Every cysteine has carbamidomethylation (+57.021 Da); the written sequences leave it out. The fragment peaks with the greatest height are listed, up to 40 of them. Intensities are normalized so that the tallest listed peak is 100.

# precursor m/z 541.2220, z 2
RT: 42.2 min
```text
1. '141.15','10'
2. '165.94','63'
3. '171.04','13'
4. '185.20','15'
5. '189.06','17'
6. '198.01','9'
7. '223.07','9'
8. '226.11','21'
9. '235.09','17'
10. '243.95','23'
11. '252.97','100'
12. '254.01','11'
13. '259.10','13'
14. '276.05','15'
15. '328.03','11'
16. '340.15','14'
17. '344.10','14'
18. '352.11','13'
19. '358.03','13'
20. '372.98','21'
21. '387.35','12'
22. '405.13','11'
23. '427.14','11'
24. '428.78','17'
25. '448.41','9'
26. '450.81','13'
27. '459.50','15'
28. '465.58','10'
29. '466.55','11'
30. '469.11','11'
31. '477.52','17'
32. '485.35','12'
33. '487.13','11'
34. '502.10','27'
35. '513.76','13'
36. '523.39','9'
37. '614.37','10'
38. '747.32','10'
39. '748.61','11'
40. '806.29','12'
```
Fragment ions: 252.97 (y2) | 165.94 (y1) | 502.10 (b4) | 243.95 (b2) | 372.98 (b3) | 352.11 (y3)
Match: NEEEVEVSM(ox)
Confidence: secure, 99%
Mods: oxidation on M9; Chemical formula: C42H68N10O21S; Bonds covered: 6 of 8; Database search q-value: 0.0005; Taxon: Filifactor alocis

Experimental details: The sample was prepared from Filifactor alocis. Plate-grown cells (FAA, anaerobic, 3 days) suspended in PBS, digested with PreOmics iST kit; nano-LC C18 (EASY-Spray) 110 min gradient, Orbitrap Fusion DDA, HCD ion trap MS/MS; pooled reference sample for Progenesis label-free quantification. The sample: material: cells; medium: fastidious anaerobe agar; time: 3 days; extract: tryptic digest (PreOmics iST). The digestion used trypsin. Fragmentation: HCD; instrument: Orbitrap Fusion. Fragments were measured at unit resolution, so match them within 0.5 m/z.